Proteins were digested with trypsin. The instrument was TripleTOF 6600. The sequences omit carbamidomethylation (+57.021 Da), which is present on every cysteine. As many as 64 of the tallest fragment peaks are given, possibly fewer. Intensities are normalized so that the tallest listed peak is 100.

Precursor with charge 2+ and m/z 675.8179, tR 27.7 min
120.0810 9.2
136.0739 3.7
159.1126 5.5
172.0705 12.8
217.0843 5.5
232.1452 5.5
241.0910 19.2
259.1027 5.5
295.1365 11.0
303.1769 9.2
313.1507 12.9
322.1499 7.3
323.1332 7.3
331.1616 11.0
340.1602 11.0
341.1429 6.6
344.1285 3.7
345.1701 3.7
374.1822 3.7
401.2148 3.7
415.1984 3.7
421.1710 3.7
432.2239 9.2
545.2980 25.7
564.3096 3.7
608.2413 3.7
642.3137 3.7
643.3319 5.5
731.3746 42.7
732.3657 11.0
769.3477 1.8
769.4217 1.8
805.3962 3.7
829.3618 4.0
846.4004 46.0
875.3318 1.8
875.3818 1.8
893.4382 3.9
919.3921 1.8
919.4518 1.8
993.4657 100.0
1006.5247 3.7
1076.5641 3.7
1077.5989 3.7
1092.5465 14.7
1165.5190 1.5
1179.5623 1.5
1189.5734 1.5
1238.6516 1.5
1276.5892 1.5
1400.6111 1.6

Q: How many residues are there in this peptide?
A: 13 residues long.

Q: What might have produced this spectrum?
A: GNSVFDGELEAGR, very high

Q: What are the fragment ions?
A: y3 +AGR at 303.1769; y4 +E at 432.2239; y5 +L at 545.2980; y7 +GE at 731.3746; y8 +D at 846.4004; y9 +F at 993.4657; y10 +V at 1092.5465; y11 +S at 1179.5623; b2 +GN at 172.0705; b3 +S at 259.1027; y4-NH3 at 415.1984; y8-NH3 at 829.3618; y12-NH3 at 1276.5892; b3-H2O at 241.0910; b4-H2O at 340.1602; b4-NH3 at 341.1429; imm(F) at 120.0810